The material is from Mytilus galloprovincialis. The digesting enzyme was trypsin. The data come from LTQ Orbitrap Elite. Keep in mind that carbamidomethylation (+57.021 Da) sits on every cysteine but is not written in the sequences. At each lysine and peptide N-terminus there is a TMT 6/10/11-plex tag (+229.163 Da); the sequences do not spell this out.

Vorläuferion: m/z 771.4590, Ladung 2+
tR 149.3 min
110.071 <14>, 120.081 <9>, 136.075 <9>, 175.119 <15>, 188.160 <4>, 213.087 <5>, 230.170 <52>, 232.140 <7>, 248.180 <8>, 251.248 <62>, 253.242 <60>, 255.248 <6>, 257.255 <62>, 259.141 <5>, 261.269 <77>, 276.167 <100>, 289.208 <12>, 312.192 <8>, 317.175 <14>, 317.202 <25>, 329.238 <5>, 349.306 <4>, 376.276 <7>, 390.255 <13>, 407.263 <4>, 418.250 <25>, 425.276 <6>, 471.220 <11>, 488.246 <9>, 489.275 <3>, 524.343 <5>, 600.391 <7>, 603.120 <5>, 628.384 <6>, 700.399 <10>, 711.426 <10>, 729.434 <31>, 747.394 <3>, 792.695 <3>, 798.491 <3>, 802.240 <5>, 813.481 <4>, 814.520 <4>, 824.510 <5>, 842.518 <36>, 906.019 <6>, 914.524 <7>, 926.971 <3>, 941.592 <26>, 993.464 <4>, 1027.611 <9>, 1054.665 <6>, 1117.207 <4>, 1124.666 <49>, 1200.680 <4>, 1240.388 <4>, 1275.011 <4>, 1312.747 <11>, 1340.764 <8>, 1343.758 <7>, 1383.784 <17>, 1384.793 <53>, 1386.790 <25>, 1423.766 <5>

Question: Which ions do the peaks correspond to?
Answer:
175.119,y1+
276.167,y2+
488.246,y4+
700.399,y6+
813.481,y7+
914.524,y8+
1027.611,y9+
1124.666,y10+
317.202,b1+
418.250,b2+
628.384,b4+
729.434,b5+
842.518,b6+
941.592,b7+
1054.665,b8+
259.141,y2-NH3+
471.220,y4-NH3+
711.426,b5-H2O+
824.510,b6-H2O+
289.208,a1+
390.255,a2+
600.391,a4+
814.520,a6+
213.087,int PD
312.192,int TPI
425.276,int PITL
524.343,int PITLV
230.170,cleaved tag

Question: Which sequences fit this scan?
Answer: STPITLVLPDTR
Posterior probability: 99%
Other contenders: none

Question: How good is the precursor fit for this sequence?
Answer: m/z (calc) = 771.4587; error = +0.5 ppm.